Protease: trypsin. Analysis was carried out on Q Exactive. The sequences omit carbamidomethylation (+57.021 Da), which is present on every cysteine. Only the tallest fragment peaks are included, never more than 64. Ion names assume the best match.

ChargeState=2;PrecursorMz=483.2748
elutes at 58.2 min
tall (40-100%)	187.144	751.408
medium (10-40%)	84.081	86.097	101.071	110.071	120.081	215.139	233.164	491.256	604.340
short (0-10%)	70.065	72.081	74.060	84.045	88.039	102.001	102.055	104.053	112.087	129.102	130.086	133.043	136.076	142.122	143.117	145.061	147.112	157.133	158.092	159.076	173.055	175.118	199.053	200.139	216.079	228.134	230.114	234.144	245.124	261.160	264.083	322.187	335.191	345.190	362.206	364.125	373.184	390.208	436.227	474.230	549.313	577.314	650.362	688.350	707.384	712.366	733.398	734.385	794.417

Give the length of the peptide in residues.
9 residues in total.

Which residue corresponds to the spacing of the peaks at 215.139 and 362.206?
The residue mass of phenylalanine (F) is 147.068, which matches the gap of 147.067.

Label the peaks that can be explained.
a1 at 74.06, immonium L/I at 86.10, immonium R-NH3 at 112.09, immonium F at 120.08, y1-NH3 at 158.09, internal-TG at 159.08, y1 at 175.12, a2 at 187.14, b2 at 215.14, internal-TGA at 230.11, internal-IF-CO at 233.16, y2-NH3 at 245.12, internal-IF at 261.16, b3 at 362.21, y4-NH3 at 373.18, y4 at 390.21, y5-NH3 at 474.23, y5 at 491.26, y6 at 604.34, y7-H2O at 733.40, y7-NH3 at 734.39, y7 at 751.41

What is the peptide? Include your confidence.
TIFITGASR
Posterior probability: 99%

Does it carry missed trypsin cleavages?
None.

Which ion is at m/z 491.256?
mz=491.256; ion=y5; description=the last 5 residues (TGASR), charge 1+

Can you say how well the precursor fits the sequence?
The m/z should be 483.2744 in theory, so the error is +0.9 ppm.